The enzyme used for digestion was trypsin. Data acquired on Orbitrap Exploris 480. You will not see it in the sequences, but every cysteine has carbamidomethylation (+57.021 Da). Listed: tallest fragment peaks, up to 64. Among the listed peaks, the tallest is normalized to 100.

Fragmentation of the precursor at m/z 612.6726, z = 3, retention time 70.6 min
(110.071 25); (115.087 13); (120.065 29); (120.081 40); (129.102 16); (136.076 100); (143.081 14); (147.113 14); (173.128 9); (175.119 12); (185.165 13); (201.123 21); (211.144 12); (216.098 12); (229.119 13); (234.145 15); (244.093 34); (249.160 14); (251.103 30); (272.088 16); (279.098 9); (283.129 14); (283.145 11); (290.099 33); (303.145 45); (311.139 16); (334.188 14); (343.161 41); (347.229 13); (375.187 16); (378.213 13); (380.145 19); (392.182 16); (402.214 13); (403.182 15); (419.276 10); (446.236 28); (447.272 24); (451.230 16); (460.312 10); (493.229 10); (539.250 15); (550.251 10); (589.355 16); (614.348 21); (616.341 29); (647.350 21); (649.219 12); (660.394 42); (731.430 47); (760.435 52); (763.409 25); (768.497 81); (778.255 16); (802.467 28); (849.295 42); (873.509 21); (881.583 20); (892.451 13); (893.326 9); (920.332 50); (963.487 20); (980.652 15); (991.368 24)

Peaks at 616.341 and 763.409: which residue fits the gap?
A difference of 147.068 is observed; it matches phenylalanine (F), residue mass 147.068.

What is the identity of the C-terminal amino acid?
R = arginine.

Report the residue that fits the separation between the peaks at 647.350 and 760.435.
The peaks are 113.085 apart, matching leucine or isoleucine (L/I) with residue mass 113.084.

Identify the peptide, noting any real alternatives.
AHEIPVLIAEFGIPSSR (prob. 0.99)

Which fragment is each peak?
| m/z | ion |
|---|---|
| 110.071 | imm. H |
| 120.081 | imm. F |
| 175.119 | y1 |
| 446.236 | y4 |
| 451.230 | b4 |
| 616.341 | y6 |
| 647.350 | b6 |
| 760.435 | b7 |
| 763.409 | y7 |
| 892.451 | y8 |
| 963.487 | y9 |

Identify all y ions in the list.
y1, y4, y6, y7, y8 and y9.